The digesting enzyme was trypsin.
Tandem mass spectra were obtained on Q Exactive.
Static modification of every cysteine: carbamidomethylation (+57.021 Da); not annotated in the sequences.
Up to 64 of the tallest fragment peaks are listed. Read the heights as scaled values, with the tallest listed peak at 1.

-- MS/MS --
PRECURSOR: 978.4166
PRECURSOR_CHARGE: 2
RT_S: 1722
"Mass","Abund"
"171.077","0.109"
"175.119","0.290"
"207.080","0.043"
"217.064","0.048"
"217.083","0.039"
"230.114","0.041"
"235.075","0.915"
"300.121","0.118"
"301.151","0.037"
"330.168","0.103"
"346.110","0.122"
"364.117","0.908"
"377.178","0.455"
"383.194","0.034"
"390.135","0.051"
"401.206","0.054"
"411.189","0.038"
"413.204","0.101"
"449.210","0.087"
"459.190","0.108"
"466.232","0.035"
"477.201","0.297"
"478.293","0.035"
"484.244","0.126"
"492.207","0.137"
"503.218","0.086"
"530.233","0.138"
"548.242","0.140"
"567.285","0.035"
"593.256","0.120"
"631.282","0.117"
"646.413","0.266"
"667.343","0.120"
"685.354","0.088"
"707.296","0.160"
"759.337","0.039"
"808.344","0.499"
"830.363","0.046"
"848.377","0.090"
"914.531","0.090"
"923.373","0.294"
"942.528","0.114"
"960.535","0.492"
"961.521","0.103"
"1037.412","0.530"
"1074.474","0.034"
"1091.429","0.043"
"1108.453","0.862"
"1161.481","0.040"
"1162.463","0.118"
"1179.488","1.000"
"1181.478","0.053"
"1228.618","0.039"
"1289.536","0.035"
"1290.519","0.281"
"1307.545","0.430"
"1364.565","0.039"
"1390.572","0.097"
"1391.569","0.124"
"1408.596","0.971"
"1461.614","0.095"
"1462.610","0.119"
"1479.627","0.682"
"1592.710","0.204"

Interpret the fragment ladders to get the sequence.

Precursor neutral mass is 1954.819 Da (m/z 978.4166, charge state 2+).

y ladder, starting at 19.018 for water plus a proton, read from the C-terminus:
y1 175.119: +156.101 = R
y3 377.178: +202.059 = tentatively A + M, or D + S, order unknown
y4 492.207: +115.029 = D
y5 593.256: +101.049 = T
y6 707.296: +114.040 = N
y7 808.344: +101.048 = T
y8 923.373: +115.029 = D
y9 1037.412: +114.039 = N
y10 1108.453: +71.041 = A
y11 1179.488: +71.035 = A
y12 1307.545: +128.057 = Q
y13 1408.596: +101.051 = T
y14 1479.627: +71.031 = A
y15 1592.710: +113.083 = L/I
What is left from the last y ion to MH+: 363.12 = unidentified residues

From the N-terminus, the b series, with one proton (1.007) as its origin:
b2 235.075: +234.068 = tentatively M(+15.99) + S, order unknown
b3 364.117: +129.042 = E
b4 477.201: +113.084 = L/I
b5 548.242: +71.041 = A
b? 848.377: +300.135 = tentatively H + Y, or N + W, order unknown

That gives (234.068 Da)ELATQAANDTNTD(202.059 Da)R; these steps do not settle the rest. L = Leu or Ile.

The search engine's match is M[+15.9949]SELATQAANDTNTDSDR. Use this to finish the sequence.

234.068 = M[+15.9949]S (calculated 234.067)
202.059 = SD (calculated 202.059)
Its calculated mass is 1954.817 Da, and the precursor gives 1954.819.

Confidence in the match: 99%
Peaks accounted for: 175.12 -> y_1 | 377.18 -> y_3 | 492.21 -> y_4 | 593.26 -> y_5 | 707.30 -> y_6 | 808.34 -> y_7 | 923.37 -> y_8 | 1037.41 -> y_9 | 1108.45 -> y_10 | 1179.49 -> y_11 | 1307.55 -> y_12 | 1408.60 -> y_13 | 1479.63 -> y_14 | 1592.71 -> y_15 | 235.08 -> b_2 | 364.12 -> b_3 | 477.20 -> b_4 | 548.24 -> b_5 | 848.38 -> b_8 | 1091.43 -> y_10-NH3 | 1161.48 -> y_11-H2O | 1162.46 -> y_11-NH3 | 1289.54 -> y_12-H2O | 1290.52 -> y_12-NH3 | 1390.57 -> y_13-H2O | 1391.57 -> y_13-NH3 | 1461.61 -> y_14-H2O | 1462.61 -> y_14-NH3 | 171.08 -> b_2-CH4SO | 217.06 -> b_2-H2O | 300.12 -> b_3-CH4SO | 346.11 -> b_3-H2O | 413.20 -> b_4-CH4SO | 459.19 -> b_4-H2O | 484.24 -> b_5-CH4SO | 530.23 -> b_5-H2O | 631.28 -> b_6-H2O | 759.34 -> b_7-H2O | 830.36 -> b_8-H2O | 207.08 -> a_2 | 449.21 -> a_4 | 217.08 -> internal SE | 230.11 -> internal TQ | 301.15 -> internal ATQ | 330.17 -> internal SEL | 401.21 -> internal SELA